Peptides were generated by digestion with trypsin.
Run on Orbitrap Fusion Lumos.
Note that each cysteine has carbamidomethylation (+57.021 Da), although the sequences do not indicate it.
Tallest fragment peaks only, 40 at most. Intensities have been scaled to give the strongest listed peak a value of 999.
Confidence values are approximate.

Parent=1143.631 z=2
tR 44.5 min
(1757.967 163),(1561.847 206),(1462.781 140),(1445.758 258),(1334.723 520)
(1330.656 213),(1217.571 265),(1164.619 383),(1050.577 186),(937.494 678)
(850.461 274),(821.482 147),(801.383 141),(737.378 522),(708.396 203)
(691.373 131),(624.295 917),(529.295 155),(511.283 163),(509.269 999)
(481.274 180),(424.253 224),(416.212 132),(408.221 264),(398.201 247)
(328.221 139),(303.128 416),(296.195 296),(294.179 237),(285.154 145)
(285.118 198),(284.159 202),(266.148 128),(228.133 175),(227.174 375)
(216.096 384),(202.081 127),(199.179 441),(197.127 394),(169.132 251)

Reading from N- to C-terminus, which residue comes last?
The residue is lysine (K).

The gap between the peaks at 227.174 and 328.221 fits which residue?
The difference is 101.047, which corresponds to threonine (T), residue mass 101.048.

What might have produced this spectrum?
- IITNSPVVQGINISLLN(+0.98)TNFK (confidence 99%)

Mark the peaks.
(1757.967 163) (y16),(1561.847 206) (y14),(1462.781 140) (y13),(1445.758 258) (y13-NH3),(1334.723 520) (y12)
(1330.656 213) (?),(1217.571 265) (?),(1164.619 383) (y10),(1050.577 186) (y9),(937.494 678) (y8)
(850.461 274) (y7),(821.482 147) (?),(801.383 141) (?),(737.378 522) (y6),(708.396 203) (?)
(691.373 131) (?),(624.295 917) (y5),(529.295 155) (b5),(511.283 163) (b5-H2O),(509.269 999) (y4)
(481.274 180) (internal-PVVQG),(424.253 224) (b4-H2O),(416.212 132) (internal-ITNS),(408.221 264) (y3),(398.201 247) (internal-NSPV)
(328.221 139) (b3),(303.128 416) (internal-TNS),(296.195 296) (internal-PVV),(294.179 237) (y2),(285.154 145) (internal-VQG)
(285.118 198) (internal-TNS-H2O),(284.159 202) (internal-SPV),(266.148 128) (internal-SPV-H2O),(228.133 175) (internal-VQ),(227.174 375) (b2)
(216.096 384) (internal-TN),(202.081 127) (internal-NS),(199.179 441) (a2),(197.127 394) (internal-PV),(169.132 251) (internal-PV-CO)

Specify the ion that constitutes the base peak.
m/z 509.269 is identified as y4, representing the last 4 residues (TNFK), charge 1+.

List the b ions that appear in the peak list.
b2, b3 and b5.

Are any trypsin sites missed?
Missed cleavages: none.

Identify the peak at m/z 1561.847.
It is y14 at m/z 1561.847: the last 14 residues (VQGINISLLNTNFK), charge 1+.